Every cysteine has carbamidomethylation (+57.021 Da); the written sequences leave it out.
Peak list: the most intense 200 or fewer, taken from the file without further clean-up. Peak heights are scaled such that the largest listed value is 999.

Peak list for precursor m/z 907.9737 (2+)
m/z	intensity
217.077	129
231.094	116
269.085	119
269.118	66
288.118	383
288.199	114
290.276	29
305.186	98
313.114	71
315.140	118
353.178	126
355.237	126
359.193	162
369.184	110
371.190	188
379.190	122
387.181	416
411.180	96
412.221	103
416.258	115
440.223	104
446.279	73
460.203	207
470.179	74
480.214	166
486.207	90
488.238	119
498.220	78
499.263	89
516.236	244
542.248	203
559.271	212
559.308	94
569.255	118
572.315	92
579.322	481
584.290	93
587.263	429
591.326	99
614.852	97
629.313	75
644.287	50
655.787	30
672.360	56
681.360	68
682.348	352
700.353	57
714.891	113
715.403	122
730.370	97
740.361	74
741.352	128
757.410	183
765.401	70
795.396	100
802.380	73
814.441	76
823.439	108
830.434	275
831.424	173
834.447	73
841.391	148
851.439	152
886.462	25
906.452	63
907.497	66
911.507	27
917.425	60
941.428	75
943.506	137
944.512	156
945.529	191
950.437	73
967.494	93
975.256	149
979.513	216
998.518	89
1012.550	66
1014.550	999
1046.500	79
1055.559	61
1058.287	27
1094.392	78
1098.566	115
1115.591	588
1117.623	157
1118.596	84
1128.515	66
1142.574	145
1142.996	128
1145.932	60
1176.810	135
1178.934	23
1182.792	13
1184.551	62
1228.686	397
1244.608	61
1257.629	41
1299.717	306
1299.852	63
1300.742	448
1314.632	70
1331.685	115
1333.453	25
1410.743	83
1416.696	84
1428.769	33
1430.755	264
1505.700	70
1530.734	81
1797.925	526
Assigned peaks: 288.199: y2 +IR | 416.258: y3 +Q | 579.322: y4 +Y | 830.434: y6 +NH | 943.506: y7 +L | 1014.550: y8 +A | 1115.591: y9 +T | 1228.686: y10 +L | 614.852: y10++ | 1299.717: y11 +A | 1428.769: y12 +E | 714.891: y12++ | 288.118: b3 +TDA | 387.181: b4 +V | 516.236: b5 +E | 587.263: b6 +A | 700.353: b7 +L | 499.263: y8-NH3++ | 1098.566: y9-NH3 | 1410.743: y12-H2O | 498.220: b5-H2O | 569.255: b6-H2O | 682.348: b7-H2O | 967.494: b10-H2O | 359.193: a4 | 488.238: a5 | 559.271: a6 | 672.360: a7 | 371.190: AVEA internal | 944.512: y7 13C
Plausible peptides:
1) TDAVEALTALNHYQIR: confident, 99%
Chemical formula: C79H127N23O26
Monoisotopic mass: 1813.9323 Da
Precursor error: +0.3 ppm
From protein: Heterogeneous nuclear ribonucleoprotein L-like (HNRNPLL, Q8WVV9)
Observed mass: 1813.933 Da
Order taken from the database: T1-A3, N11-H12, I15-R16

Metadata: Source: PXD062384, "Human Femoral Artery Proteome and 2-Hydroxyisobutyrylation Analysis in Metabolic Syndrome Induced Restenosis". Source organism: Homo sapiens. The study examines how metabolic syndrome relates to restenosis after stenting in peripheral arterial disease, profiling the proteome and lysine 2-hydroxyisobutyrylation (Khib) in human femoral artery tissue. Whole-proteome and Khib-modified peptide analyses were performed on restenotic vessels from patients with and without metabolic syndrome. The proteins underwent trypsin digestion. Spectra from timsTOF Pro. Fragments with a clear isotope pattern were recalculated as singly charged ions.